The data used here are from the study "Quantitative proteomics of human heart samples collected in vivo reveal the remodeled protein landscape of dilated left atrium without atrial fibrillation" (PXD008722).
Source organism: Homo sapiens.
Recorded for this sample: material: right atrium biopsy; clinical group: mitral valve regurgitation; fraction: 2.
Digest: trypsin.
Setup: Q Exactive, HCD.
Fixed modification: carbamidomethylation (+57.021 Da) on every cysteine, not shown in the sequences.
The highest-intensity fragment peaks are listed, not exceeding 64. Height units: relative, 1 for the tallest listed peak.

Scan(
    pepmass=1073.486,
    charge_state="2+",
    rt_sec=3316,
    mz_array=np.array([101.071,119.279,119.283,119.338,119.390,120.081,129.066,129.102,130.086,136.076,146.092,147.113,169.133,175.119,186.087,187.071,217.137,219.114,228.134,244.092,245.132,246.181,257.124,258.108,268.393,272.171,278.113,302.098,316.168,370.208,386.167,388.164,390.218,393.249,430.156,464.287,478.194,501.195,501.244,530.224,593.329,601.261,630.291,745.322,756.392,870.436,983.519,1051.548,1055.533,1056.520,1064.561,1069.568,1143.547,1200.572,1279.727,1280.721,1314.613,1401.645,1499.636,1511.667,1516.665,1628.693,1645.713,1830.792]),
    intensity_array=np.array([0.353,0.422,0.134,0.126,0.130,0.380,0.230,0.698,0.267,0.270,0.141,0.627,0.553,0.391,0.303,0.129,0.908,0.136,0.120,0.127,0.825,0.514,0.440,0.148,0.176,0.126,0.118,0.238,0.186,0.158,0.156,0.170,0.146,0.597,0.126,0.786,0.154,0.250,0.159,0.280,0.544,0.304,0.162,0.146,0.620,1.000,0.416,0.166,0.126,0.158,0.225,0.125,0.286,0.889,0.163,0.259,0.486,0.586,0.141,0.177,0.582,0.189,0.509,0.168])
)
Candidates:
- LMAGQEDSNGCINYEAFVK (confidence 99%)
PTMs: only the fixed ones
Elemental formula: C91H140N24O32S2
Theoretical neutral mass: 2144.9507 Da
Explained intensity: 75%
Measured neutral mass: 2144.957 Da
Stretches of unproven order: L1-M2, G4-Q5
Marked peaks:
| m/z | ion |
|---|---|
| 101.071 | immonium Q |
| 120.081 | immonium F |
| 129.066 | int(AG) |
| 129.102 | y1-H2O+ |
| 130.086 | y1-NH3+ |
| 136.076 | immonium Y |
| 147.113 | y1+ |
| 186.087 | int(GQ) |
| 217.137 | a2+ |
| 219.114 | int(AF) |
| 228.134 | int(IN) |
| 245.132 | b2+ |
| 246.181 | y2+ |
| 257.124 | int(AGQ) |
| 258.108 | int(QE) |
| 278.113 | int(NY) |
| 316.168 | b3+ |
| 386.167 | int(AGQE) |
| 388.164 | int(CIN) |
| 393.249 | y3+ |
| 430.156 | int(GQED) |
| 464.287 | y4+ |
| 478.194 | int(NYEA) |
| 501.244 | b5+ |
| 593.329 | y5+ |
| 630.291 | b6+ |
| 745.322 | b7+ |
| 756.392 | y6+ |
| 870.436 | y7+ |
| 983.519 | y8+ |
| 1143.547 | y9+ |
| 1200.572 | y10+ |
| 1314.613 | y11+ |
| 1401.645 | y12+ |
| 1499.636 | y13-NH3+ |
| 1516.665 | y13+ |
| 1628.693 | y14-NH3+ |
| 1645.713 | y14+ |
| 1830.792 | y16+ |